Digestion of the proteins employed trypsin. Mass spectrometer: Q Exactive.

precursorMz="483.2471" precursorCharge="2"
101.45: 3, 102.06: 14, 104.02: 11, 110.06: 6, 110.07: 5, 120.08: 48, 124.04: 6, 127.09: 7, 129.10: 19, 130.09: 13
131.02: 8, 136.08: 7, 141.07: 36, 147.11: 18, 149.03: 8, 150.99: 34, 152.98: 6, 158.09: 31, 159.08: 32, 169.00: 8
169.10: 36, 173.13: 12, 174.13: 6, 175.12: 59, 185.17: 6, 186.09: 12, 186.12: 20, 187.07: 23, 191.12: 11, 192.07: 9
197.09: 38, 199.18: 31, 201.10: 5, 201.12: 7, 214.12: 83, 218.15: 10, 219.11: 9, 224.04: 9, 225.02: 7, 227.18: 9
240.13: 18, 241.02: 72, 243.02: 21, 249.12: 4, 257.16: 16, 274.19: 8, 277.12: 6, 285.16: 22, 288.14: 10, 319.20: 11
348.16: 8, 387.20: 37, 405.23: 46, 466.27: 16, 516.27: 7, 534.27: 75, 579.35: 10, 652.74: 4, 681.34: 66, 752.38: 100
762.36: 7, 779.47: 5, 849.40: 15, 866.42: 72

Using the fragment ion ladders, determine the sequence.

The precursor is at m/z 483.2471, its charge is 2+, and its neutral mass is 964.480 Da.

y ions: C-terminus first, starting mass water plus a proton (19.018):
y1 175.12: +156.10 = R
y2 274.19: +99.07 = V
y3 405.23: +131.04 = M
y4 534.27: +129.04 = E
y5 681.34: +147.07 = F
y6 752.38: +71.04 = A
y7 866.42: +114.04 = N
What is left from the last y ion to MH+: 99.07 = V

With a proton (1.007) as the starting point, the b ladder from the N-terminus reads:
b2 214.12: +213.11 = a gap, perhaps G + R, or N + V
b3 285.16: +71.04 = A

VNAFEMVR matches; calculated mass 964.480 Da.

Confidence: very strong
Explained peaks: immonium E = 102.06; immonium F = 120.08; y1-NH3 = 158.09; y1 = 175.12; internal NA = 186.09; a2 = 186.12; internal AF-CO = 191.12; b2-NH3 = 197.09; b2 = 214.12; internal AF = 219.11; internal FE-CO = 249.12; a3 = 257.16; y2 = 274.19; internal FE = 277.12; b3 = 285.16; internal AFE = 348.16; y3 = 405.23; y4-H2O = 516.27; y4 = 534.27; y5 = 681.34; y6 = 752.38; y7-NH3 = 849.40; y7 = 866.42